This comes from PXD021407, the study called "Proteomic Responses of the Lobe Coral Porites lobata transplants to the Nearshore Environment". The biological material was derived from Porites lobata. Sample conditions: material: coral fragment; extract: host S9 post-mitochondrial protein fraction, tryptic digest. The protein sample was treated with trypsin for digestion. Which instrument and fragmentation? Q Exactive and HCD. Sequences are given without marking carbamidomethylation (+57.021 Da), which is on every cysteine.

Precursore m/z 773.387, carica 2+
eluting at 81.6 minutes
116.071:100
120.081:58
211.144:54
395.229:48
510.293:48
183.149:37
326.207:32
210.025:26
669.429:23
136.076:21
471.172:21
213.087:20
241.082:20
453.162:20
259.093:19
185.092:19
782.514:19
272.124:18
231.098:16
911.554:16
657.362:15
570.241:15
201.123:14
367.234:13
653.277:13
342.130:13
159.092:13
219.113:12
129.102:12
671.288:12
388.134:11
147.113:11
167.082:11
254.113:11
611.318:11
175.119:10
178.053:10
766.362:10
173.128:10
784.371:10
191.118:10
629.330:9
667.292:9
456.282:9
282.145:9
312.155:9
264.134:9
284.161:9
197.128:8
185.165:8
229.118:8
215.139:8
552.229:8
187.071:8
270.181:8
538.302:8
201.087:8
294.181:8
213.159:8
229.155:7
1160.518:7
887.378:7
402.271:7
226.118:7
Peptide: EEETVTISFPSPLP, 99%
Modified residues: none
Calculated mass: 1544.7610 Da
Intensity explained: 54%
Cleavages seen: 7 of 13
Protein match: Aminopeptidase (PLOB_00022238, A0ABN8NND9)
Position in protein: 130-143
Taxon: Porites lobata
Precursor neutral mass: 1544.759 Da
Cleavage: one end was not made by the enzyme
Peaks accounted for: y1 at 116.071; immonium F at 120.081; int. PS-H2O at 167.082; int. TV-CO at 173.128; int. PS at 185.092; int. TI-H2O at 197.128; int. TV at 201.123; y2-H2O at 211.144; int. TI at 215.139; y2 at 229.155; a2 at 231.098; b2-H2O at 241.082; b2 at 259.093; int. PSP-H2O at 264.134; int. PSP at 282.145; y3 at 326.207; b3 at 388.134; y4-H2O at 395.229; b4-H2O at 471.172; y5 at 510.293; b5-H2O at 570.241; y6 at 657.362; b6-H2O at 671.288; b7-H2O at 784.371